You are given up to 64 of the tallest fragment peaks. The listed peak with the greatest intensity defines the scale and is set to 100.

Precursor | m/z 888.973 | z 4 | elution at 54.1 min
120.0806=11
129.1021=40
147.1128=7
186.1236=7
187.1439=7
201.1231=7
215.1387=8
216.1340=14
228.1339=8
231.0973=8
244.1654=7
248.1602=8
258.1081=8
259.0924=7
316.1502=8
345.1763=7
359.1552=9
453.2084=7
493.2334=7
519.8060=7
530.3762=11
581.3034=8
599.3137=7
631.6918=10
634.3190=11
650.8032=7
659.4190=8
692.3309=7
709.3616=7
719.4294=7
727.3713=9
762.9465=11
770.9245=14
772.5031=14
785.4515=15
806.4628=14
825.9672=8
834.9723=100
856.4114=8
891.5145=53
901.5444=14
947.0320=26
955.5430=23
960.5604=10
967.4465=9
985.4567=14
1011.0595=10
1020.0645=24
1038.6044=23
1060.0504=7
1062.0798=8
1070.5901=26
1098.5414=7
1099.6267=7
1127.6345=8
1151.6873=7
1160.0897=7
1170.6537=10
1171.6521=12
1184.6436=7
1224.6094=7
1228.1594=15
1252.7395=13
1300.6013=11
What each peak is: y1 +K = 147.11 | y4 +KVR = 530.38 | y5 +E = 659.42 | y6 +L = 772.50 | y7 +E = 901.54 | y8 +H = 1038.60 | y8^2+ = 519.81 | y9 +I = 1151.69 | y10 +T = 1252.74 | y12^2+ +GK = 719.43 | y13^2+ +S = 762.95 | y14^2+ +S = 806.46 | y15^2+ +G = 834.97 | y16^2+ +L = 891.51 | y17^2+ +Q = 955.54 | y18^2+ +E = 1020.06 | y19^2+ +T = 1070.59 | y21^2+ +DL = 1184.64 | y22^2+ +S = 1228.16 | b5 = 599.31 | b6 +Q = 727.37 | b7 +E = 856.41 | b8 +E = 985.46 | b8^2+ = 493.23 | b9 +I = 1098.54 | b11 +SD = 1300.60 | b11^2+ = 650.80 | y1-H2O = 129.10 | y15-H2O^2+ = 825.97 | y17-NH3^2+ = 947.03 | y18-H2O^2+ = 1011.06 | y19-NH3^2+ = 1062.08 | b5-H2O = 581.30 | b6-H2O = 709.36 | b8-H2O = 967.45 | int GK = 186.12 | int LT-CO = 187.14 | int IS = 201.12 | int LT = 215.14 | int NL = 228.13 | int TE = 231.10 | int QE = 258.11 | int EE = 259.09 | int ISD = 316.15 | int LGSS = 345.18 | int TEQ = 359.16
Match: ENKNLQEEISDLTEQLGSSGKTIHELEKVRK (firm)
Chemical formula: C150H254N44O55 | Theoretical neutral mass: 3551.8431 Da | Explained intensity: 79% | Neutral mass: 3551.863 Da

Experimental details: The sample is from Homo sapiens. Conditions of this sample: clinical group: histologically normal; time: fetal; material: heart; extract: basic reversed-phase peptide fractionation; method: basic reversed-phase fractionation, LTQ Orbitrap Elite; fraction: 06. Cleaved with trypsin. The data were collected using HCD fragmentation.